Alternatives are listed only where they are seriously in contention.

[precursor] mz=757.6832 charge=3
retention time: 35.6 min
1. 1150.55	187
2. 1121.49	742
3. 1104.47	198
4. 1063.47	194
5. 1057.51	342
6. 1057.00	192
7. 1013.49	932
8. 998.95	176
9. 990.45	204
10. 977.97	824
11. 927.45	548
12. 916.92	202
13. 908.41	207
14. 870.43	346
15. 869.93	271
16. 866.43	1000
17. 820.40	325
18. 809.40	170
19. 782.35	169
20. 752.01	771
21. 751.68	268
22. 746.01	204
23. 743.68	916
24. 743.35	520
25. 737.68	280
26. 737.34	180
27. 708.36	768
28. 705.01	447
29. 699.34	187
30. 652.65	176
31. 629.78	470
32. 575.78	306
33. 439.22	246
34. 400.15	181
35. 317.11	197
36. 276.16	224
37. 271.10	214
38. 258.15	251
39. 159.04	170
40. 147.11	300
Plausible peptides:
  [+43.0058]-DGTTDVTRTMHFGTPTAYEK (0.85)
  something unlisted (0.15)
Calculated mass: 2270.0274 Da
Precursor error: +0.2 ppm
Intensity explained: 79%
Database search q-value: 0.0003
Precursor neutral mass: 2270.028 Da
Order not shown by the fragments: G2-T3, T7-T9, P15-A17
Peaks accounted for: {"147.11": "y1", "159.04": "b1", "258.15": "y2-H2O", "276.16": "y2", "317.11": "b3", "400.15": "b4-H2O", "439.22": "y3", "575.78": "y10++", "629.78": "b11++", "705.01": "y19+++", "708.36": "y6", "751.68": "precursor-H2O+++", "752.01": "precursor-NH3+++", "782.35": "b14++", "809.40": "y7", "820.40": "y14++", "866.43": "y8", "869.93": "y15++", "870.43": "y15++ iso1", "908.41": "b17-NH3++", "916.92": "b17++", "927.45": "y16++", "977.97": "y17++", "990.45": "b9", "1013.49": "y9", "1057.00": "y19++", "1057.51": "y19++ iso1", "1104.47": "b10-NH3", "1121.49": "b10", "1150.55": "y10"}

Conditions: Species listed for the study: Homo sapiens and Mus musculus. Recorded for this sample: genotype: JMJD5 wild type. The sample was digested using trypsin. Fragmentation by HCD; spectra measured on Orbitrap Fusion Lumos.